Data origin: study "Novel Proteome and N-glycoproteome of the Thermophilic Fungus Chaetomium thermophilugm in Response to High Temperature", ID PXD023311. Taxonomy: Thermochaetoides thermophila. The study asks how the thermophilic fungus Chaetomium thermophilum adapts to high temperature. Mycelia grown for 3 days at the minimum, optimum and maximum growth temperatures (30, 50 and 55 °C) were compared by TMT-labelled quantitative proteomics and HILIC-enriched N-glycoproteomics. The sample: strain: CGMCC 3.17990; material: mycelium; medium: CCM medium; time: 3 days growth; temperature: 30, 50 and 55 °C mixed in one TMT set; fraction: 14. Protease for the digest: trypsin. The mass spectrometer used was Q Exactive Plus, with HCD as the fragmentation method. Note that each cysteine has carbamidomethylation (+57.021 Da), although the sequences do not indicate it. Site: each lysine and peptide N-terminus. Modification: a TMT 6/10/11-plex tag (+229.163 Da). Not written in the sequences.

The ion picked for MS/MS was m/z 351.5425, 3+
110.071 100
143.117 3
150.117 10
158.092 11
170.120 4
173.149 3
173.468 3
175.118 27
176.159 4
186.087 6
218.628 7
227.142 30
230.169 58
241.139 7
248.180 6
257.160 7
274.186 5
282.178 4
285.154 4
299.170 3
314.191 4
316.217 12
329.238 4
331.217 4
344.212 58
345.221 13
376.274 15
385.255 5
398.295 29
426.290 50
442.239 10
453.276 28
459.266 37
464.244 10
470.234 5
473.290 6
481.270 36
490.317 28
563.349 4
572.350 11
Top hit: NHLNAVR (prob. 99%)
Modifications: only the fixed ones | Calculated monoisotopic mass: 1051.6090 Da | Precursor mass error: -3.1 ppm | Matched intensity: 66% | Bond coverage: 6 of 6 | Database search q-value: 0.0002 | Protein match: Peptidase M20 dimerisation domain-containing protein (CTHT_0031810, G0S4V5) | Position in protein: 569-575 | Neutral mass: 1051.606 Da | Stretches of unproven order: none
Annotation:
H immonium: 110.071
b1: 344.212
intact tag: 230.169
y4: 459.266
b2: 481.270
a2: 453.276
y1: 175.118
y3: 345.221
a1: 316.217
y5: 572.350
y1-NH3: 158.092
y4-NH3: 442.239
b2-NH3: 464.244
y2-NH3: 257.160
b2^2+: 241.139
int. NA: 186.087
y2: 274.186
int. NAV: 285.154
int. LNA: 299.170